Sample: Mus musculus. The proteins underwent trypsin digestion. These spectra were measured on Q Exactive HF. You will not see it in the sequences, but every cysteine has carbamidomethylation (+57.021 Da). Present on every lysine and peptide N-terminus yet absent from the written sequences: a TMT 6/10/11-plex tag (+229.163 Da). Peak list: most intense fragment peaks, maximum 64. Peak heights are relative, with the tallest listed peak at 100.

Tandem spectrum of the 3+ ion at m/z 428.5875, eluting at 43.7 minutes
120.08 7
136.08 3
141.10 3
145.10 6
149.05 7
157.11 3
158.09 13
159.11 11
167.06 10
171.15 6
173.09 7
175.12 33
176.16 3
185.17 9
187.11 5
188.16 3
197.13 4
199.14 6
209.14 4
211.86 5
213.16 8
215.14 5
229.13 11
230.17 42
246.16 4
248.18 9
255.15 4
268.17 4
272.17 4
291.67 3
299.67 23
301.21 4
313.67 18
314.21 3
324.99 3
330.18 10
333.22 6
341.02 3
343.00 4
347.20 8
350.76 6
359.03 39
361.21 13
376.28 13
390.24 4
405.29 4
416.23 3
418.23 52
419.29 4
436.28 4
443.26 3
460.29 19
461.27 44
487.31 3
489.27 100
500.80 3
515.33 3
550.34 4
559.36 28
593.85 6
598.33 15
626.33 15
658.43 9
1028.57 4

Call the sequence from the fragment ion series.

The neutral mass calculated from the precursor m/z 428.5875 and charge 3+ is 1282.741 Da.

Start at 19.018 (water plus a proton) and follow the y series from the C-terminus:
y1 175.12: +156.10 = R
y2 246.16: +71.04 = A
y3 347.20: +101.04 = T
y4 460.29: +113.09 = L/I
y5 559.36: +99.07 = V
y6 658.43: +99.07 = V
Delta (MH+ - last y): 625.32 = a gap of unknown composition

b ladder (N-terminus first), start = proton (1.007):
b1 361.21: +360.20 = M with the terminal +229.16
b2 418.23: +57.02 = G
b3 489.27: +71.04 = A
b4 626.33: +137.06 = H

Record: peptide MGAHVVLTAR, matched; mass 1282.738 Da, calculated. These steps cannot tell L from I.

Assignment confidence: 99%
Annotated peaks:
| m/z | ion |
|---|---|
| 145.10 | int(TA-CO) |
| 157.11 | y1-H2O+ |
| 158.09 | y1-NH3+ |
| 171.15 | int(VV-CO) |
| 173.09 | int(TA) |
| 175.12 | y1+ |
| 185.17 | int(VL-CO) |
| 197.13 | int(LT-H2O) |
| 199.14 | int(VV) |
| 213.16 | int(VL) |
| 215.14 | int(LT) |
| 229.13 | y2-NH3+ |
| 230.17 | whole tag |
| 246.16 | y2+ |
| 313.67 | b4++ |
| 314.21 | int(VLT) |
| 330.18 | y3-NH3+ |
| 333.22 | a1+ |
| 347.20 | y3+ |
| 361.21 | b1+ |
| 390.24 | a2+ |
| 418.23 | b2+ |
| 443.26 | y4-NH3+ |
| 460.29 | y4+ |
| 461.27 | a3+ |
| 489.27 | b3+ |
| 559.36 | y5+ |
| 598.33 | a4+ |
| 626.33 | b4+ |
| 658.43 | y6+ |